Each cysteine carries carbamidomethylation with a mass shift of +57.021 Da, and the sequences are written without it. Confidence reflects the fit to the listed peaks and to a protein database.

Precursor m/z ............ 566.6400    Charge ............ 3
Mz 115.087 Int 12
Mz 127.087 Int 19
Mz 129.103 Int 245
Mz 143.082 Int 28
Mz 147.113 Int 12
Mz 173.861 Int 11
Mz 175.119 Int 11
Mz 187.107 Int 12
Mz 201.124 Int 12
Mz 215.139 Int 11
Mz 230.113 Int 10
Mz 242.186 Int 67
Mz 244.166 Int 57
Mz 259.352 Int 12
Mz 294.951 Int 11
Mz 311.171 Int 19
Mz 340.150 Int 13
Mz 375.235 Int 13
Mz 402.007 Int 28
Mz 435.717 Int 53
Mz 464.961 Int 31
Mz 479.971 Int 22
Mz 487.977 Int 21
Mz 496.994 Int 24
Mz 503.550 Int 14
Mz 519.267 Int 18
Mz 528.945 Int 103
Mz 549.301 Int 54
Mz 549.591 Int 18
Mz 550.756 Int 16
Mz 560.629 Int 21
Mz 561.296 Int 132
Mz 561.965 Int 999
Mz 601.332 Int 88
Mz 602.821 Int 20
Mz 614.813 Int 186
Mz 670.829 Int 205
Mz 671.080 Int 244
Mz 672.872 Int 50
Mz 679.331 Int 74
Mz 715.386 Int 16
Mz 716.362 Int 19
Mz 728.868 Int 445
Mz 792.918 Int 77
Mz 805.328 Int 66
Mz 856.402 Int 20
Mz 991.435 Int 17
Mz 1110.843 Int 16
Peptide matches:
1) IKVEPASEKDPESLR, very strong
Monoisotopic mass: 1696.8996 Da | Mass error: -0.8 ppm | Intensity explained: 31% | Backbone bonds with an ion: 8 of 14 | Organism: Homo sapiens | Neutral mass: 1696.898 Da | Residues whose order the peaks leave open: P5-K9, P11-E12, S13-L14
Identified fragments: {"y1 +R": 175.119, "y3 +SL": 375.235, "y5 +PE": 601.332, "y6 +D": 716.362, "y11^2": 614.813, "y12^2 +E": 679.331, "y13^2 +V": 728.868, "y14^2 +K": 792.918, "y14^3": 528.945, "b2 +IK": 242.186, "b10^2": 549.301}

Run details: Sampled organism(s): Homo sapiens. The peptides result from digestion with trypsin. Frag. method: HCD.